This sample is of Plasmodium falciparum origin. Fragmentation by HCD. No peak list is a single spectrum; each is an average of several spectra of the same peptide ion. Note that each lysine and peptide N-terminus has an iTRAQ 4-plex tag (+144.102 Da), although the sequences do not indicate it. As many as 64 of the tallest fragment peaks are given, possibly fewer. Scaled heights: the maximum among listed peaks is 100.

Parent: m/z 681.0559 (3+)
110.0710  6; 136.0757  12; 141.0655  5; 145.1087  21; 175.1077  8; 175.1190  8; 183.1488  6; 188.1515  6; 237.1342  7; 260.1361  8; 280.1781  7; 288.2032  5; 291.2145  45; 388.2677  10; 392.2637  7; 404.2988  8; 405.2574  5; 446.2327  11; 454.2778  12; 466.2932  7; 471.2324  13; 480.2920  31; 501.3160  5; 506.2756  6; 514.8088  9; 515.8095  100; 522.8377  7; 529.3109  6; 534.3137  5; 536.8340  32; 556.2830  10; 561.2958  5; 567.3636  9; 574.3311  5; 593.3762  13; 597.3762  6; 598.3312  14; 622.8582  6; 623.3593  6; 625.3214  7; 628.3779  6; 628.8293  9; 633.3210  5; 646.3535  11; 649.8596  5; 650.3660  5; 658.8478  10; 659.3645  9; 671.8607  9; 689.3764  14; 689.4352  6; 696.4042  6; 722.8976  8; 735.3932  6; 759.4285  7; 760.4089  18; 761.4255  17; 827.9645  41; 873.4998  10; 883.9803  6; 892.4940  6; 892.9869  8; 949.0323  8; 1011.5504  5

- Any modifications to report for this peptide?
  No, none to report.

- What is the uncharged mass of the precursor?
  2040.146 Da = 3 × (m/z − 1.00728).

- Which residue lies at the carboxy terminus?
  Lysine, i.e. K.

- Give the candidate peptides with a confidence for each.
  LEPLAEVDLRPQSSAK
Chance of being right: 0.99
Not ruled out: n/a

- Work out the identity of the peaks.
  y1 at 291.2145, y6 at 761.4255, y8++ at 515.8095, y10++ at 622.8582, y12++ at 722.8976, y14++ at 827.9645, y15++ at 892.4940, b4 at 597.3762, b8 at 1011.5504, y15-NH3++ at 883.9803, int. PLAEVD at 625.3214, intact tag at 145.1087, y10++ isotope at 623.3593, y15++ isotope at 892.9869

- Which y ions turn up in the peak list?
  y1, y6, y8, y10, y12, y14 and y15.

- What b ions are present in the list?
  b4 and b8.

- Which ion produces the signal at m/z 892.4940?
  It is y15++ at m/z 892.4940: the last 15 residues (EPLAEVDLRPQSSAK), charge 2+.